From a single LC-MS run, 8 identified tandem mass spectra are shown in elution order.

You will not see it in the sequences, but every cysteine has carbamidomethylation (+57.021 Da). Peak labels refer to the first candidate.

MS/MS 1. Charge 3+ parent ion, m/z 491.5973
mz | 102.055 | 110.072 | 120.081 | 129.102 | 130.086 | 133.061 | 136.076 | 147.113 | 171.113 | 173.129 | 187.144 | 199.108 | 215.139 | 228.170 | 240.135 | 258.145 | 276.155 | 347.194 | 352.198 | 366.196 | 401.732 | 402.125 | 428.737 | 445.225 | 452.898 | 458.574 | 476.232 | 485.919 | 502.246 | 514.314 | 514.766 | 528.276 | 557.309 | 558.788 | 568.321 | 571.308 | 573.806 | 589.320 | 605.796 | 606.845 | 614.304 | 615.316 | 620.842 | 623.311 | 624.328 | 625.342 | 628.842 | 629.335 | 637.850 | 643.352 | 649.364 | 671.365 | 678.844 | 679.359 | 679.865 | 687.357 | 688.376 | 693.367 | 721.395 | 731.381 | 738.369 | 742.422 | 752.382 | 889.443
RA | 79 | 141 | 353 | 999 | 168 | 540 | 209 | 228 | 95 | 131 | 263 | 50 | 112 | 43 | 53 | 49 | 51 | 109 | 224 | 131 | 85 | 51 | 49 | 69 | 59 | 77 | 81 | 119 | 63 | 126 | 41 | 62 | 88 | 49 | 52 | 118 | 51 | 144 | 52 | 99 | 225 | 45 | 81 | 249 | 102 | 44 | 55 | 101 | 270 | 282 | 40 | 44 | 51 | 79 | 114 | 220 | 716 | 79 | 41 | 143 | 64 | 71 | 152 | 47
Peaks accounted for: y1 (147.113), y2 (276.155), y3 (347.194), y4 (476.232), y5 (589.320), y6 (752.382), y7 (889.443), y7^2+ (445.225), y8^2+ (502.246), y9^2+ (558.788), y10^2+ (623.311), y11^2+ (687.357), y11^3+ (458.574), b2 (228.170), b6 (721.395), y1-H2O (129.102), y1-NH3 (130.086), y2-H2O (258.145), y5-H2O (571.308), y10-H2O^2+ (614.304), y11-NH3^2+ (678.844), b6-H2O^2+ (352.198), p-NH3^3+ (485.919), Imm-E (102.055), Imm-H (110.072), Imm-Y (136.076)
Top candidate: VKELNHYLEAEK [high, 99%]
Matched intensity: 45%
Protein: Rab GTPase-binding effector protein 1 (RABEP1, Q15276)
Protein's organism: Homo sapiens

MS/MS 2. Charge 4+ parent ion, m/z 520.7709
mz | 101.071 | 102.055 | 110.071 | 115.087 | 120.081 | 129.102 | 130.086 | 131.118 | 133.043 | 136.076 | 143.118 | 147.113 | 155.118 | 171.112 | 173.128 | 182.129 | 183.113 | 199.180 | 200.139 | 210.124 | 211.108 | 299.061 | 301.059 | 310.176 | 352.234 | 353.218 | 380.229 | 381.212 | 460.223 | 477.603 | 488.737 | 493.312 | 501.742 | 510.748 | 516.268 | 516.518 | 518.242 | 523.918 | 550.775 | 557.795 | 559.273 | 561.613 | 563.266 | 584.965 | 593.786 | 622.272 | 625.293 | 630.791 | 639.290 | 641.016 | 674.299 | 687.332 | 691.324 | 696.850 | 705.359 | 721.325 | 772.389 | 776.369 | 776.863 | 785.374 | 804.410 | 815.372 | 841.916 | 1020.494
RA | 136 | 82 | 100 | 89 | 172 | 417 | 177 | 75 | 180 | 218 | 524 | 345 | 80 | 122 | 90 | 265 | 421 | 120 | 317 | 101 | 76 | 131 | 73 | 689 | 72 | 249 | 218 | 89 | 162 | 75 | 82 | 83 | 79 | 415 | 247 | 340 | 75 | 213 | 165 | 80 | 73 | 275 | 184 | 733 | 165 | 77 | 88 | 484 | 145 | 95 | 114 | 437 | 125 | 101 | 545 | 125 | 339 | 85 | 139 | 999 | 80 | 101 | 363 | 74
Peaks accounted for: y1 (147.113), y2 (310.176), y12^2+ (705.359), y13^2+ (785.374), y13^3+ (523.918), y14^2+ (841.916), y14^3+ (561.613), y1-H2O (129.102), y1-NH3 (130.086), y12-NH3^2+ (696.850), y13-H2O^2+ (776.369), y13-NH3^2+ (776.863), b2-H2O (210.124), b2-NH3 (211.108), b4-H2O (380.229), b4-NH3 (381.212), b5-H2O (493.312), a1 (101.071), a2 (200.139), p-H2O^4+ (516.268), p-NH3^4+ (516.518), int GI-CO (143.118), int GI (171.112), Imm-E (102.055), Imm-C(cam) (133.043), Imm-Y (136.076)
Top candidate: QVGIICGQESTRRIGDYK [fairly high, 90%]
Matched intensity: 52%
Protein: TGF-beta-activated kinase 1 and MAP3K7-binding protein 1 (TAB1, Q15750)
Protein's organism: Homo sapiens

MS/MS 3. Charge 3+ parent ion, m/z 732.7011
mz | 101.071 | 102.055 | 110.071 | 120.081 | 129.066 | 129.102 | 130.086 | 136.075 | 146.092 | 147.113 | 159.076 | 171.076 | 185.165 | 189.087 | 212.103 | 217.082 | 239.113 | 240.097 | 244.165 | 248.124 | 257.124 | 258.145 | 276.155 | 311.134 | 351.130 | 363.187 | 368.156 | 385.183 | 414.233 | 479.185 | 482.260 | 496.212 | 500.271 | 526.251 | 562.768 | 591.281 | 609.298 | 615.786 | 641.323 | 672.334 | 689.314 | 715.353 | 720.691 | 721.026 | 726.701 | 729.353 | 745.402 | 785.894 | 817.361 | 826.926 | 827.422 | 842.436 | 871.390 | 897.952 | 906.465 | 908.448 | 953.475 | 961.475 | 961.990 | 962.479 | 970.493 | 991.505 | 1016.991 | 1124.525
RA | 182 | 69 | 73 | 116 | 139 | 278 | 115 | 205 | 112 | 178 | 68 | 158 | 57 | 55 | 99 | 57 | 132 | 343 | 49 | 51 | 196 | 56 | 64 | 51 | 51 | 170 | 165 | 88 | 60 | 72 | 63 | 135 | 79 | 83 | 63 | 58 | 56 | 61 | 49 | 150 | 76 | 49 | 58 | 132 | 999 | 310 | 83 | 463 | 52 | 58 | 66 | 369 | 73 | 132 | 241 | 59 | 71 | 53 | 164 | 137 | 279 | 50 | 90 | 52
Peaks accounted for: y1 (147.113), y2 (276.155), y3 (363.187), y4 (526.251), y5 (689.314), y9^2+ (615.786), y10^2+ (672.334), y11^2+ (729.353), y12^2+ (785.894), y13^2+ (842.436), y14^2+ (906.465), y15^2+ (970.493), b2 (257.124), b3 (385.183), y1-H2O (129.102), y1-NH3 (130.086), y2-H2O (258.145), y14-NH3^2+ (897.952), y15-NH3^2+ (961.990), b2-H2O (239.113), b2-NH3 (240.097), b3-NH3 (368.156), b4-NH3 (496.212), b5-NH3 (609.298), b12-H2O^2+ (745.402), b13-H2O^2+ (826.926), b13-NH3^2+ (827.422), b16-NH3^2+ (1016.991), a1 (101.071), p-H2O^3+ (726.701), int SE-CO (189.087), int SE (217.082), Imm-E (102.055), Imm-Y (136.075)
Top candidate: QQQQLLNLRQEQYYSEK [fairly high, 90%]
Matched intensity: 73%
Protein: 1-phosphatidylinositol 4,5-bisphosphate phosphodiesterase beta-1 (PLCB1, Q9NQ66)
Protein's organism: Homo sapiens

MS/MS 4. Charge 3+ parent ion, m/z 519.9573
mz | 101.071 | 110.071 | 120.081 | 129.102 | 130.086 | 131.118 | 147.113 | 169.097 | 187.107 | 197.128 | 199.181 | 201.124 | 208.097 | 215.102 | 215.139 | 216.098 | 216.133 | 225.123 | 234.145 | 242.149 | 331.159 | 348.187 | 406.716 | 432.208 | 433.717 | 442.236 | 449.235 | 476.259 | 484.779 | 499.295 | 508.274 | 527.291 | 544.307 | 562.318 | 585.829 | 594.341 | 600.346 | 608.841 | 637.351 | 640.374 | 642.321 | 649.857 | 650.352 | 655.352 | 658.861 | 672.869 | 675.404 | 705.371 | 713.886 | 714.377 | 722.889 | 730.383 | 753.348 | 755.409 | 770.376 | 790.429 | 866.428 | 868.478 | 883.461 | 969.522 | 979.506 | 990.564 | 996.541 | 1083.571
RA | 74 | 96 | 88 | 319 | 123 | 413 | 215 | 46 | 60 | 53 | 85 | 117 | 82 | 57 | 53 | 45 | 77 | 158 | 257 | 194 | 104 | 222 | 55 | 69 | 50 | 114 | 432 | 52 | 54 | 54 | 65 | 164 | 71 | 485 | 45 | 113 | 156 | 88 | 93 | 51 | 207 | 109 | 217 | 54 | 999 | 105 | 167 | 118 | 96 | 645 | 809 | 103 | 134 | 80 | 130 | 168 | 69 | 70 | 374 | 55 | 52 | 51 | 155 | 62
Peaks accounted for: y1 (147.113), y2 (234.145), y3 (348.187), y4 (449.235), y4^2+ (225.123), y5 (562.318), y6 (675.404), y7 (790.429), y10^2+ (594.341), y11^2+ (658.861), y12^2+ (722.889), b2 (242.149), b4 (527.291), b5 (640.374), b7 (883.461), b7^2+ (442.236), b8 (996.541), y1-H2O (129.102), y1-NH3 (130.086), y2-H2O (216.133), y3-NH3 (331.159), y4-NH3 (432.208), y5-H2O (544.307), y10-NH3^2+ (585.829), y11-H2O^2+ (649.857), y11-NH3^2+ (650.352), y12-H2O^2+ (713.886), y12-NH3^2+ (714.377), b7-NH3 (866.428), b7-NH3^2+ (433.717), a4 (499.295), int LT-H2O (197.128), int LT (215.139), int TN (216.098), Imm-Q (101.071)
Top candidate: LQERLQDILTNSK [high, 99%]
Matched intensity: 72%
Protein: GRIP1-associated protein 1 (GRIPAP1, Q4V328)
Protein's organism: Homo sapiens

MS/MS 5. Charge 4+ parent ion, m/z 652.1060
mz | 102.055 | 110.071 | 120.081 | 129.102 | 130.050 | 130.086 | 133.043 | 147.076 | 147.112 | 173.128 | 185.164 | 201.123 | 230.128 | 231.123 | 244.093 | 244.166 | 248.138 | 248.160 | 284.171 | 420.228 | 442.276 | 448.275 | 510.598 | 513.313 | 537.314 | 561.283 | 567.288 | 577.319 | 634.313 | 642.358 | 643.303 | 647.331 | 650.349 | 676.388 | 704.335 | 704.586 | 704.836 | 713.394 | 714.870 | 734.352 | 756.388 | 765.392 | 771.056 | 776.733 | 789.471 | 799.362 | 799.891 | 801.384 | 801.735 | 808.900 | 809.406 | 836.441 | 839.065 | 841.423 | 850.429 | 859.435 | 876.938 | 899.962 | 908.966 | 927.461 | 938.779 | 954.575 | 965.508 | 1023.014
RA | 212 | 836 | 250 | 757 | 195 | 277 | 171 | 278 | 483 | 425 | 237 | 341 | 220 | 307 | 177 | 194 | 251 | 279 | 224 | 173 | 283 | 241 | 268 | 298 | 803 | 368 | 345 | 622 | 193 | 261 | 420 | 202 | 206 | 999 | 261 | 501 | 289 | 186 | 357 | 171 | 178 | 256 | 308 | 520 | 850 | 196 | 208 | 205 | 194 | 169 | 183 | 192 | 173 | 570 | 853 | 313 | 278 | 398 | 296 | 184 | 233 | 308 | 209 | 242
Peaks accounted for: y1 (147.112), y2 (248.160), y4 (448.275), y5 (577.319), y6 (676.388), y7 (789.471), b2 (201.123), b13^2+ (650.349), b14^2+ (714.870), b15^2+ (765.392), b15^3+ (510.598), b17^2+ (859.435), b18^2+ (908.966), b19^2+ (965.508), y1-H2O (129.102), y1-NH3 (130.086), b15-H2O^2+ (756.388), b17-H2O^2+ (850.429), b18-H2O^2+ (899.962), a2 (173.128), Imm-E (102.055), Imm-H (110.071)
Top candidate: VTGPRLSGGHSLHETSTVLVETVTK [high, 99%]
Matched intensity: 46%
Protein: Filamin-C (FLNC, Q14315)
Protein's organism: Homo sapiens

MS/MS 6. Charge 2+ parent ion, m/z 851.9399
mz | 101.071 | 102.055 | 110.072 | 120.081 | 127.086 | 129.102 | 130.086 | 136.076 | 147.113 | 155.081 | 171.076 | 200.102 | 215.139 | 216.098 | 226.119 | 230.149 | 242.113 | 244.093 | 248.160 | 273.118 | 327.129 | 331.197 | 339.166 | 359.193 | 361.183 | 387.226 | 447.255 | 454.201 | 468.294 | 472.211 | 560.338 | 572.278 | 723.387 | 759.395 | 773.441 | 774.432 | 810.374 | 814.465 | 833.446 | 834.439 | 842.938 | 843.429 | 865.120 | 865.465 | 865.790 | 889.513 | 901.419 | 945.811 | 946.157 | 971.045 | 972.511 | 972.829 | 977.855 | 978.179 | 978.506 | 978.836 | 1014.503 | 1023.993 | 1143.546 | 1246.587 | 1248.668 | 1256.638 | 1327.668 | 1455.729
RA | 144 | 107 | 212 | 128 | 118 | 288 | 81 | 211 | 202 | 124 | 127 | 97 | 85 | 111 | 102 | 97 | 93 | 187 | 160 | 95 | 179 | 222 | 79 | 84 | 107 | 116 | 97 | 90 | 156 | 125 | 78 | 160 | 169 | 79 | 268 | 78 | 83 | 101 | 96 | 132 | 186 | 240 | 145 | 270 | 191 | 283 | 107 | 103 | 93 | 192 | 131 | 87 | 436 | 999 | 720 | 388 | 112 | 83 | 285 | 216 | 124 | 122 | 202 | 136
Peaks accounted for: y1 (147.113), y2 (248.160), y4 (447.255), y5 (560.338), b7 (901.419), b8 (1014.503), b9 (1143.546), b9^2+ (572.278), b10 (1256.638), b11 (1327.668), b12 (1455.729), y1-H2O (129.102), y1-NH3 (130.086), y2-H2O (230.149), y3-NH3 (359.193), b3-NH3 (339.166), p-H2O^2+ (842.938), p-NH3^2+ (843.429), Imm-Q (101.071), Imm-E (102.055)
Top candidate: NQLREMELELAQTK [high, 99%]
Matched intensity: 27%
Protein: Rab GTPase-activating protein 1 (RABGAP1, Q9Y3P9)
Protein's organism: Homo sapiens

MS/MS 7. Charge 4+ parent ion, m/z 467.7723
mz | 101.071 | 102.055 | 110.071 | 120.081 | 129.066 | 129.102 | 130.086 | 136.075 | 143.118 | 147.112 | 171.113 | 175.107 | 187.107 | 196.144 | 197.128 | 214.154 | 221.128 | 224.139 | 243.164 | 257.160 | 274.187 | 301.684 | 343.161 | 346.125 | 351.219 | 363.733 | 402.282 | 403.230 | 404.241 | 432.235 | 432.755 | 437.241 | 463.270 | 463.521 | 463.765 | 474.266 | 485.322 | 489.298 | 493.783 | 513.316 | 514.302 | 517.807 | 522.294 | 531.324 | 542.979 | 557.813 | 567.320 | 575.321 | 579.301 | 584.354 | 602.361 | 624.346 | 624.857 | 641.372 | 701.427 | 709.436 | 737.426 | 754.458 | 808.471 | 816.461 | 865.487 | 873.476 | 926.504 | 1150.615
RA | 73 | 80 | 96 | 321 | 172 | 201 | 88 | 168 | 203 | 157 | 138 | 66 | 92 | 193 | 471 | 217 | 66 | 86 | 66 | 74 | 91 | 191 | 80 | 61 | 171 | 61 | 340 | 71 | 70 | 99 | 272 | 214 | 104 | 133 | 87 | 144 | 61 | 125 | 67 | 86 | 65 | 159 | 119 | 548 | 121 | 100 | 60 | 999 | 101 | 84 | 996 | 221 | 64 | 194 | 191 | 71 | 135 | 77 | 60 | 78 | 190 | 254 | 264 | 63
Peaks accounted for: y1 (147.112), y3 (402.282), y4 (531.324), y5 (602.361), y5^2+ (301.684), y6 (701.427), y6^2+ (351.219), y7 (816.461), y8 (873.476), y8^2+ (437.241), y9^2+ (493.783), y10^2+ (522.294), y11^2+ (557.813), y16^3+ (542.979), b5 (584.354), b6 (641.372), b7 (754.458), y1-H2O (129.102), y1-NH3 (130.086), y4-H2O (513.316), y4-NH3 (514.302), y4-H2O^2+ (257.160), b2-H2O (224.139), b5-NH3 (567.320), b6-NH3 (624.346), b7-NH3 (737.426), b8-NH3 (808.471), b8-H2O^2+ (404.241), b9-NH3 (865.487), b9-H2O^2+ (432.755), b10-H2O^2+ (489.298), b11-H2O^2+ (517.807), b12-NH3 (1150.615), b12-H2O^2+ (575.321), b13-H2O^2+ (624.857), a1 (101.071), a2 (214.154), p-H2O^4+ (463.270), p-NH3^4+ (463.521), int AG (129.066), int GL-CO (143.118), int GL (171.113), int SV (187.107), int GLGD (343.161), Imm-E (102.055)
Top candidate: QISVRGLAGLGDVAEVRK [high, 99%]
Matched intensity: 76%
Protein: Glycogen phosphorylase, brain form (PYGB, P11216)
Protein's organism: Homo sapiens

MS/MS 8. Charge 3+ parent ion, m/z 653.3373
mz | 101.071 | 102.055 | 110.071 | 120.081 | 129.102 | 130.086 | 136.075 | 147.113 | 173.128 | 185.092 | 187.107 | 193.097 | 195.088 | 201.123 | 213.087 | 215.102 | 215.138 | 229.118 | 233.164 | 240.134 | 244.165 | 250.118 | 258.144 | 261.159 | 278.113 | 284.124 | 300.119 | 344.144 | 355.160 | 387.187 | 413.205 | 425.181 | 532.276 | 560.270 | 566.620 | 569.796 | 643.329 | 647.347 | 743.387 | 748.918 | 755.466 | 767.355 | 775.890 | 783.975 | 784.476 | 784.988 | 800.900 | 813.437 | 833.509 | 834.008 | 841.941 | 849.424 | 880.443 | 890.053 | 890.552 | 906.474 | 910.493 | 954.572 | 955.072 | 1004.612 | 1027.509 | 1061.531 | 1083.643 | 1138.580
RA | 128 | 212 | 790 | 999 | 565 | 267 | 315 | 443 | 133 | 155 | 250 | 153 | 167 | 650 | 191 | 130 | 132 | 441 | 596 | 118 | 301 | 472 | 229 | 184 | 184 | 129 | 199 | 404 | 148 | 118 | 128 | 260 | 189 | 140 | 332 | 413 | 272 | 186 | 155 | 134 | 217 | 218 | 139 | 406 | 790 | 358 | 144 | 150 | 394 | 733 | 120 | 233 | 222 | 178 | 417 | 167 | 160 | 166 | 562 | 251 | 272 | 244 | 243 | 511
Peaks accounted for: y1 (147.113), y10 (1138.580), y10^2+ (569.796), y11^2+ (643.329), y13^2+ (743.387), y14^2+ (800.900), y15^2+ (849.424), y15^3+ (566.620), b2 (261.159), b5 (560.270), y1-H2O (129.102), y1-NH3 (130.086), a2 (233.164), a5 (532.276), int PAD (284.124), int PDS (300.119), int PDSL (413.205), Imm-E (102.055), Imm-H (110.071), Imm-F (120.081)
Top candidate: LFPDSLFPADSEHNKLK [fairly high, 90%]
Matched intensity: 37%
Protein: Mitogen-activated protein kinase 10 (MAPK10, P53779)
Protein's organism: Homo sapiens

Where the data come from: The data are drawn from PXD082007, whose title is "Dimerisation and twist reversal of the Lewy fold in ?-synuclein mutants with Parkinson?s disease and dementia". The material is from Homo sapiens. Proteolysis was carried out with trypsin. For these spectra the fragmentation method was HCD.